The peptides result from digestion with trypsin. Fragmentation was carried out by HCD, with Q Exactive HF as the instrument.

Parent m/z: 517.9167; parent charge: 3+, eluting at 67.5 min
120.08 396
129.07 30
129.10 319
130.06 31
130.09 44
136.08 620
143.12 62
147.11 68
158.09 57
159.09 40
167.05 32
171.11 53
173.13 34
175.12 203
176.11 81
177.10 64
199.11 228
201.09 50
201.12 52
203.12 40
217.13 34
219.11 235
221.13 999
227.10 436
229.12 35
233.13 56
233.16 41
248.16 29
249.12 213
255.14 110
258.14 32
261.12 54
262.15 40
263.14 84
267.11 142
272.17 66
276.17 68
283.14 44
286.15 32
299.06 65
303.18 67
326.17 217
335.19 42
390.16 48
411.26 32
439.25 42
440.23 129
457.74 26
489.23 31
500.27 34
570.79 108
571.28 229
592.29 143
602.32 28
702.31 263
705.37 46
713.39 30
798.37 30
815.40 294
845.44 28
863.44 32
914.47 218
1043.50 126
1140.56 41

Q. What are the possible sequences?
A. TFYPEVLMMHQR
How sure: 0.99

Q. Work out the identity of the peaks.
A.
120.08: imm F
136.08: imm Y
158.09: y1-NH3
175.12: y1
199.11: int(PE-CO)
201.12: int(EV-CO)
221.13: a2
227.10: int(PE)
229.12: int(EV)
233.13: int(YP-CO)
249.12: b2
261.12: int(YP)
303.18: y2
326.17: int(PEV)
390.16: int(YPE)
439.25: int(PEVL)
440.23: y3
457.74: y7++
489.23: int(YPEV)
570.79: y9++
571.28: y4
702.31: y5
798.37: y6-NH3
815.40: y6
914.47: y7
1043.50: y8
1140.56: y9

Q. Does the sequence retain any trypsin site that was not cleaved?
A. Zero missed sites.